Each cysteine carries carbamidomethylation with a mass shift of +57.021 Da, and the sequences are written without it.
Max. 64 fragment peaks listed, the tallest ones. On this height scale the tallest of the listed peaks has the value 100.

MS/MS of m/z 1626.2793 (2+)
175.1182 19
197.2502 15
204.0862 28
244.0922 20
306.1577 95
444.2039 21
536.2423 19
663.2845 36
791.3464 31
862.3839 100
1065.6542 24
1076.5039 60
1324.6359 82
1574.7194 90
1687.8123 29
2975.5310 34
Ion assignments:
175.1182 y1 +R
306.1577 y2 +M
663.2845 y5 +NQD
791.3464 y6 +Q
862.3839 y7 +A
1076.5039 y9 +TL
1324.6359 y11 +TF
1574.7194 y13 +SY
1687.8123 y14 +L
444.2039 b5
244.0922 internal DQ
Top hit: AAVSDQLDNTYTTALLSYTFTLAQNQDMR, probability 0.90
Modifications: none; Calculated monoisotopic mass: 3250.5452 Da; Bonds covered: 10 of 28; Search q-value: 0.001; Observed mass: 3250.544 Da

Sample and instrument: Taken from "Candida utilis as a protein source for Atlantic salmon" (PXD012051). Sampled organism(s): Salmo salar. Sample conditions: material: blood plasma. Proteolysis was carried out with trypsin. Analysis was carried out on Q Exactive.